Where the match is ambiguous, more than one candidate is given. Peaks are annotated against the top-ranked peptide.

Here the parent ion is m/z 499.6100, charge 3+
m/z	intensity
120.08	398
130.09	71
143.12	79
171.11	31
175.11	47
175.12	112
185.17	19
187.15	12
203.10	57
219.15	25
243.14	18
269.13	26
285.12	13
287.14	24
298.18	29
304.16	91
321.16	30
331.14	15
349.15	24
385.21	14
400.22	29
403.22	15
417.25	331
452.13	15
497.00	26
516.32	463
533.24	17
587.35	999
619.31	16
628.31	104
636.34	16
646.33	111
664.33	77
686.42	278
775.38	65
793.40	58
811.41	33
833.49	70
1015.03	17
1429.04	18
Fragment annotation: 120.08 -> imm F | 143.12 -> internal-VA-CO | 171.11 -> internal-VA | 175.11 -> a2 | 175.12 -> y1 | 203.10 -> b2 | 243.14 -> internal-IE | 287.14 -> y2-NH3 | 298.18 -> b3-H2O | 304.16 -> y2 | 349.15 -> internal-SGGF | 385.21 -> b4-H2O | 400.22 -> y3-NH3 | 403.22 -> b4 | 417.25 -> y3 | 516.32 -> y4 | 587.35 -> y5 | 636.34 -> a7 | 646.33 -> b7-H2O | 664.33 -> b7 | 686.42 -> y6 | 793.40 -> b8-H2O | 811.41 -> b8 | 833.49 -> y7
Proposed peptide: TTLSGGFFVAVIER [confident]
PTMs: none | Mass error: +3.1 ppm | Bond coverage: 9 of 13 | Measured neutral mass: 1495.808 Da

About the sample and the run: Taxonomy: Homo sapiens. Digest: trypsin. Fragment ions were generated by HCD.